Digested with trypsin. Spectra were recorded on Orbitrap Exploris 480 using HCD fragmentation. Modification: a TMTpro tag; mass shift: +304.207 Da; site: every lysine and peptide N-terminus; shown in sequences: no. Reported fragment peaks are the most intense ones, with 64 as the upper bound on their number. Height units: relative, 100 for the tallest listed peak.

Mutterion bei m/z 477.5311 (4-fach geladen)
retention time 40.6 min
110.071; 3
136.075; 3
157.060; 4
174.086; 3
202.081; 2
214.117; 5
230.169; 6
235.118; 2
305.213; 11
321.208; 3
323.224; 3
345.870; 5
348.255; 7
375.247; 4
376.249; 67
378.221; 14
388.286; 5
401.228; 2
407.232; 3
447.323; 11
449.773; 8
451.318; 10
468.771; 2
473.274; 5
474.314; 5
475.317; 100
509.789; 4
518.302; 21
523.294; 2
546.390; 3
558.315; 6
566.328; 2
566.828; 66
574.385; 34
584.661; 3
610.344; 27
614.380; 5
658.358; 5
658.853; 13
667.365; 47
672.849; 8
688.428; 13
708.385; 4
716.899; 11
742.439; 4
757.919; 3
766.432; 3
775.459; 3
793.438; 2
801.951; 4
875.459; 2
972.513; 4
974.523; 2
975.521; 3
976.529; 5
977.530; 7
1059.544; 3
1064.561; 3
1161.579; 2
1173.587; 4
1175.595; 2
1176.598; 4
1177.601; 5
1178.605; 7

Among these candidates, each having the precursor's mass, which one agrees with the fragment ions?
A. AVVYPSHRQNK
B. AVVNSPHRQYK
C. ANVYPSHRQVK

Option B: AVVNSPHRQYK.

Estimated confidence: 0.99
Annotation: 110.07: H immonium, 136.08: Y immonium, 174.09: NS-28 internal, 202.08: NS internal, 214.12: VN internal, 235.12: PH internal, 305.21: whole tag, 345.87: y5^3, 348.26: a1, 376.25: b1, 378.22: y6^3, 407.23: y7^3, 447.32: a2, 449.77: y4^2, 451.32: y1, 473.27: precursor-17^4, 475.32: b2, 509.79: y5-17^2, 518.30: y5^2, 546.39: a3, 558.32: y6-17^2, 566.83: y6^2, 574.39: b3, 610.34: y7^2, 614.38: y2, 658.36: y8-18^2, 658.85: y8-17^2, 667.37: y8^2, 688.43: b4, 708.39: y9-17^2, 716.90: y9^2, 742.44: y3, 757.92: y10-17^2, 766.43: y10^2, 775.46: b5